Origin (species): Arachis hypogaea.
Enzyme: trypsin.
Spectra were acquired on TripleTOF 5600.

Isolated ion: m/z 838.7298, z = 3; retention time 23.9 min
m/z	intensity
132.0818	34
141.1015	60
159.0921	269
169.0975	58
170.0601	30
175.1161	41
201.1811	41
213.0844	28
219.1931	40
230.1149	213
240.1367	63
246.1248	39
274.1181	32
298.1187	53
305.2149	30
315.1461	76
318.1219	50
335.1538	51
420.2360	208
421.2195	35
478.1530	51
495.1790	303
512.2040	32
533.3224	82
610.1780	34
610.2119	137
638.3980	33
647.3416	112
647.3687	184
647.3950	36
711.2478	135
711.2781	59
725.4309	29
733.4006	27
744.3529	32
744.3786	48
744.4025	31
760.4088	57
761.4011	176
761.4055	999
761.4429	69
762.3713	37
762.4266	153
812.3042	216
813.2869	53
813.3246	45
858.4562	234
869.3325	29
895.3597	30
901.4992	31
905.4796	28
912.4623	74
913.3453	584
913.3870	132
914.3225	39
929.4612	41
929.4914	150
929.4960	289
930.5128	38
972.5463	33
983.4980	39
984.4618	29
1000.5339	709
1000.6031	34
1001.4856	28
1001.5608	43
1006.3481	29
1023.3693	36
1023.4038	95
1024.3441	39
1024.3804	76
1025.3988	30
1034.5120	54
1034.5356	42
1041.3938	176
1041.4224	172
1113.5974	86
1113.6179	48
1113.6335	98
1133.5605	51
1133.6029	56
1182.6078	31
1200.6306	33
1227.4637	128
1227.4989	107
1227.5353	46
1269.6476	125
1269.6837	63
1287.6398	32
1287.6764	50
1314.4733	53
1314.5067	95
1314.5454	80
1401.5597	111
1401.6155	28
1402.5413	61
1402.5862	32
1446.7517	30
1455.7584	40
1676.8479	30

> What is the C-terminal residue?
Arginine, written R.

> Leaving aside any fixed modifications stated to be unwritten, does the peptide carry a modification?
Yes, this peptide has an iTRAQ 8-plex tag on the N-terminus, carbamidomethylation on C17 and carbamidomethylation on C18.

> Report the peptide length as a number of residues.
A total of 19 residues.

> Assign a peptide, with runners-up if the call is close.
[+304.2054]-DLNNPAALSSWQTTTDC[+57.0215]C[+57.0215]R [very strong]

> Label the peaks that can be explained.
175.12	y1+ +R
335.15	y2+ +C[+57.0215]
495.18	y3+ +C[+57.0215]
610.21	y4+ +D
711.25	y5+ +T
812.30	y6+ +T
913.35	y7+ +T
1041.42	y8+ +Q
1227.50	y9+ +W
1314.51	y10+ +S
1401.56	y11+ +S
420.24	b1+ +[+304.2054]-D
533.32	b2+ +L
647.37	b3+ +N
761.41	b4+ +N
858.46	b5+ +P
929.50	b6+ +A
1000.53	b7+ +A
1113.62	b8+ +L
1200.63	b9+ +S
1287.68	b10+ +S
318.12	y2-NH3+
478.15	y3-NH3+
1023.40	y8-H2O+
1024.38	y8-NH3+
512.20	y8-H2O++
744.38	b4-NH3+
912.46	b6-NH3+
983.50	b7-NH3+
1269.68	b10-H2O+
1455.76	b11-H2O+
901.50	a6+
141.10	int PA-CO
169.10	int PA
230.11	int QT
246.12	int SW-CO
274.12	int SW
315.15	int WQ
159.09	imm W

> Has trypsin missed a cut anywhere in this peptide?
No missed cleavages.

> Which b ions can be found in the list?
b1, b2, b3, b4, b5, b6, b7, b8, b9 and b10.

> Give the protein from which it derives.
Leucine-rich repeat-containing N-terminal plant-type domain-containing protein (Ahy_B03g062142, A0A444ZT36), residues 43 to 61; the same sequence is also encoded elsewhere (other genes: 1).

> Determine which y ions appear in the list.
y1, y2, y3, y4, y5, y6, y7, y8, y9, y10 and y11.